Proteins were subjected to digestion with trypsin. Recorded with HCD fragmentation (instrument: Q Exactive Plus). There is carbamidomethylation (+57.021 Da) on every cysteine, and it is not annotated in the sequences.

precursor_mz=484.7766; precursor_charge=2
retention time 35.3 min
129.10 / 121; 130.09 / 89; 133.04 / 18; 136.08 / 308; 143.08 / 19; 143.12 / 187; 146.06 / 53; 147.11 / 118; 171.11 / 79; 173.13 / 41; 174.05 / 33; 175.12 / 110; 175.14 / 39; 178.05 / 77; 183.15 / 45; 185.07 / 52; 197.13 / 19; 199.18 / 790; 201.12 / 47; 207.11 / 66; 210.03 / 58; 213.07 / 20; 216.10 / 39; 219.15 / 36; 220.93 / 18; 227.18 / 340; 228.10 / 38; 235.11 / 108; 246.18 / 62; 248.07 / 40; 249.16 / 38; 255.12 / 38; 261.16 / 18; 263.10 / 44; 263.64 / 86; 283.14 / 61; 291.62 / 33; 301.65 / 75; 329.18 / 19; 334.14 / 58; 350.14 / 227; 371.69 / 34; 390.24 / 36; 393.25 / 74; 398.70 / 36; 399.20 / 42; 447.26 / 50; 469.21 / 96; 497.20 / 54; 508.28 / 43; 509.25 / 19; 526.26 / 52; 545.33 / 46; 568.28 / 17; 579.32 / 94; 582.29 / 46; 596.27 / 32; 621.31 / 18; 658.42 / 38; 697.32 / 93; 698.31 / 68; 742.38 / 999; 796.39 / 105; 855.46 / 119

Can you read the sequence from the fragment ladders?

The 2+ precursor at m/z 484.7766 corresponds to a neutral mass of 967.539 Da.

y series from the C-terminal end, starting value H2O + H+ (19.018):
y1 147.11: +128.09 = K
y2 246.18: +99.07 = V
y3 393.25: +147.07 = F
y4 508.28: +115.03 = D
y5 579.32: +71.04 = A
y6 742.38: +163.06 = Y
y7 855.46: +113.08 = L/I
Interval from the last y ion to the full peptide (MH+): 113.09 = L/I

b-ion series, N-terminus onward, starting at 1.007 (a proton):
b2 227.18: +226.17 = a mass that would fit L/I + L/I
b3 390.24: +163.06 = Y

The peptide IIYADFVK is the match, with a theoretical mass of 967.538 Da. Note that the steps do not separate L from I.

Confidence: 0.99
Identified fragments: 129.10 y(1)-H2O, 130.09 y(1)-NH3, 136.08 imm(Y), 147.11 y(1), 199.18 a(2), 207.11 int YA-CO, 227.18 b(2), 235.11 int YA, 246.18 y(2), 263.10 int DF, 334.14 int ADF, 350.14 int YAD, 371.69 y(6)++, 390.24 b(3), 393.25 y(3), 497.20 int YADF, 508.28 y(4), 579.32 y(5), 742.38 y(6), 855.46 y(7)